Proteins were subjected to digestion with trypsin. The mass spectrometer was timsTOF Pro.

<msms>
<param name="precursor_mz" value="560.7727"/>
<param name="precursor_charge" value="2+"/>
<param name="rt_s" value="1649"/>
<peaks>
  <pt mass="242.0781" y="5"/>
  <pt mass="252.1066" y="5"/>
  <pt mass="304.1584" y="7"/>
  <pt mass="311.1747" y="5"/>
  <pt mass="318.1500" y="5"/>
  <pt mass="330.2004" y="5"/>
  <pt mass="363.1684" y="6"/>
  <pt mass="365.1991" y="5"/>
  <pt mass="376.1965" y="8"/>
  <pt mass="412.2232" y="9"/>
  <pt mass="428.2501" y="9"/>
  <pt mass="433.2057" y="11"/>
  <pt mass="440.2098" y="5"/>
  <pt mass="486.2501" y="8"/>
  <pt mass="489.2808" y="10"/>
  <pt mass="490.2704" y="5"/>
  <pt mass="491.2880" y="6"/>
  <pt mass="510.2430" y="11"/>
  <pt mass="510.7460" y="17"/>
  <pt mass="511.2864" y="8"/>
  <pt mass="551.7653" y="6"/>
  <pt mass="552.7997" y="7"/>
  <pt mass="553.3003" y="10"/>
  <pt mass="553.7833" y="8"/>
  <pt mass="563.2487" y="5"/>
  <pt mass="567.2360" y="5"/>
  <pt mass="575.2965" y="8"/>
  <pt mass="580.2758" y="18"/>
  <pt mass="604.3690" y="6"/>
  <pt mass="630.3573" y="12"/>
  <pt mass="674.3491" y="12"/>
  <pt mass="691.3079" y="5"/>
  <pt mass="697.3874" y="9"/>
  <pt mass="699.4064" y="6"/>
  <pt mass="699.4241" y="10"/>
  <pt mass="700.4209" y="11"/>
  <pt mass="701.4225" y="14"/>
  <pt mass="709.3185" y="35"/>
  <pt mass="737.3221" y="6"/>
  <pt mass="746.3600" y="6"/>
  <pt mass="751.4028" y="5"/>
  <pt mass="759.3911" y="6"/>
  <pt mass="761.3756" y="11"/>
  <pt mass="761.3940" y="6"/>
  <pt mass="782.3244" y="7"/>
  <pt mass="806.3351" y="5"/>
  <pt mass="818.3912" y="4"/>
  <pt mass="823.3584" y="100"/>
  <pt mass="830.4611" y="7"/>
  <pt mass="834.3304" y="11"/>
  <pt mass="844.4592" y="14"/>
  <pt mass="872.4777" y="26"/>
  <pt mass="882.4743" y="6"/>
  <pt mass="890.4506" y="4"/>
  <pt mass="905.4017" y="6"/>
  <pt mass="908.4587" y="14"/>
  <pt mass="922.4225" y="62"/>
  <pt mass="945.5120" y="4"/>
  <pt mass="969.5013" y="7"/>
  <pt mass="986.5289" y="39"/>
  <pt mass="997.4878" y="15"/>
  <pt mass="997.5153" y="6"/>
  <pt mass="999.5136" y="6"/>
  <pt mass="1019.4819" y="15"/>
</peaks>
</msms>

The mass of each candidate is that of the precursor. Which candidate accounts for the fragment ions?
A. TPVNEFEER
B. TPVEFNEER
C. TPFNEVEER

TPVNEFEER, candidate A.

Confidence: confident
Fragment assignments: {"304.1584": "y2", "311.1747": "int. PVN", "412.2232": "b4", "433.2057": "y3", "510.2430": "y8(2+)", "551.7653": "p-18(2+)", "563.2487": "y4-17", "580.2758": "y4", "691.3079": "y5-18", "709.3185": "y5", "806.3351": "y6-17", "823.3584": "y6", "905.4017": "y7-17", "922.4225": "y7", "1019.4819": "y8"}